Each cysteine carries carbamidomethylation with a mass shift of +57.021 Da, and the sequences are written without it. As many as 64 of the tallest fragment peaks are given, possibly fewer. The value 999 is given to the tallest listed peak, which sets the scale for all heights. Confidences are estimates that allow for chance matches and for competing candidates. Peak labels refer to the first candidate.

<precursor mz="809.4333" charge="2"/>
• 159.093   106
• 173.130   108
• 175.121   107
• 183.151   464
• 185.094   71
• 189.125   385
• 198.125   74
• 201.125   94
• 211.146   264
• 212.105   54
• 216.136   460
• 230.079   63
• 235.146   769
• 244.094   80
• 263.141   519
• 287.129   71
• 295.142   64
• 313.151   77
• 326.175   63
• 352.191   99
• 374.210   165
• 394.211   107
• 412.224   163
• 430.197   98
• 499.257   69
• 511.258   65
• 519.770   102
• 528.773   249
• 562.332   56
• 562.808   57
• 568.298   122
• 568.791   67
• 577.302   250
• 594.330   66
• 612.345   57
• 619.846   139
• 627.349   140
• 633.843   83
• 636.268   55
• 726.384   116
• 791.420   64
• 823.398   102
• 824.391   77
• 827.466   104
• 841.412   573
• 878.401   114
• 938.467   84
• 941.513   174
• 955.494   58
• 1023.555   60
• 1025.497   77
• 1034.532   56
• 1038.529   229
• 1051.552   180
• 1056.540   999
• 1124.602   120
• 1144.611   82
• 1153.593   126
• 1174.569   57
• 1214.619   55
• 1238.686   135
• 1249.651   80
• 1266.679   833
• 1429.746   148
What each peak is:
  189.13 y2 +VA
  352.19 y3 +Y
  562.33 y5 +PI
  216.14 b2 +SK
  627.35 b7
  827.47 b9 +SL
  941.51 b10 +N
  1056.54 b11 +D
  528.77 b11^2+
  1153.59 b12 +P
  577.30 b12^2+
  1266.68 b13 +I
  633.84 b13^2+
  1429.75 b14 +Y
  198.13 b2-H2O
  511.26 b6-NH3
  1038.53 b11-H2O
  519.77 b11-H2O^2+
  568.30 b12-H2O^2+
  568.79 b12-NH3^2+
  1249.65 b13-NH3
  1238.69 a13
  173.13 internal TV-CO
  183.15 internal PI-CO
  201.13 internal TV
  211.15 internal PI
  212.11 internal PGG
  230.08 internal ND
  235.15 internal YV-CO
  263.14 internal YV
  313.15 internal PGGT
  326.18 internal DPI
  374.21 internal PIY
  412.22 internal PGGTV
  430.20 internal SLND
  499.26 internal PGGTVS
Candidates:
1. SKPGGTVSLNDPIYVA, high, 99%
Molecular formula: C72H116N18O24
Theoretical neutral mass: 1616.8410 Da
Precursor mass error: +6.8 ppm
Bond coverage: 8 of 15
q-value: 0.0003
Protein match: MOSC domain-containing protein (692954, A0A8R2RB64)
Protein positions: 323-338
Protein's organism: Bombyx mori
Neutral mass: 1616.852 Da
Order taken from the database: S1-K2, P3-V7, S8-L9, V15-A16

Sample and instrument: This one is from Bombyx mori. Experimental condition: material: whole animal; time: egg, freshly laid (white); stage: egg. Proteolysis: trypsin. Instrument: Orbitrap Exploris 480, HCD.